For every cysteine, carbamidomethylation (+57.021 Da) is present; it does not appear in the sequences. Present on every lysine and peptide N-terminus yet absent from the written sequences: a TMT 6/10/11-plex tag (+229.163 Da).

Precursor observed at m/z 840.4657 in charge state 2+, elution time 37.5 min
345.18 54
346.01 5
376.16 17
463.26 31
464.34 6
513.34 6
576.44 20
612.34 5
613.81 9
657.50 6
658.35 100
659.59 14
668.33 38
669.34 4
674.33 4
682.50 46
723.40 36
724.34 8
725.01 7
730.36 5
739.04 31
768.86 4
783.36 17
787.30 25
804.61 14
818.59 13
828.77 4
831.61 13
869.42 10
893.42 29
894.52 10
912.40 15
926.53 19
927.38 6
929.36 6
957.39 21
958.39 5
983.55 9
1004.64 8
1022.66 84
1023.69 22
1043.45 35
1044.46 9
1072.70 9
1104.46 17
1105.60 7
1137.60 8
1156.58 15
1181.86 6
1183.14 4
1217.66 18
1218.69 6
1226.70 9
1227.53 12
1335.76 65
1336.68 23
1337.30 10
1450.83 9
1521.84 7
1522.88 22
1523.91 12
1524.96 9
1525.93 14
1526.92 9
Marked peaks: 376.16 y1, 463.26 y2, 576.44 y3, 723.40 y4, 893.42 y6, 1022.66 y7, 1137.60 y8, 1335.76 y10, 668.33 y10++, 345.18 b1, 658.35 b4, 787.30 b5, 957.39 b7, 1104.46 b8, 1217.66 b9, 818.59 y5-H2O, 1004.64 y7-H2O, 929.36 a7, 831.61 prec-H2O++, 464.34 y2 iso1, 724.34 y4 iso1, 894.52 y6 iso1, 958.39 b7 iso1, 1023.69 y7 iso1, 1105.60 b8 iso1, 1218.69 b9 iso1, 1336.68 y10 iso1
Best match: DPTDEGIFISK (confident)
Monoisotopic mass: 1678.9183 Da
Precursor error: -0.9 ppm
Share of listed intensity explained: 62%
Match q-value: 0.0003
Measured neutral mass: 1678.917 Da

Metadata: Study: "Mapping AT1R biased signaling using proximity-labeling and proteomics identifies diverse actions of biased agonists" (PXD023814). Sample species: Homo sapiens. Recorded for this sample: material: cells (streptavidin-enriched proximity-labeled proteins); genotype: doxycycline-inducible AT1R-APEX overexpression; extract: biotin-streptavidin enrichment; method: TMT multiplexed labeling, Orbitrap. Peptides were generated by digestion with trypsin. Precursors were fragmented using CID. Expect fragment mass errors of up to 0.5 m/z.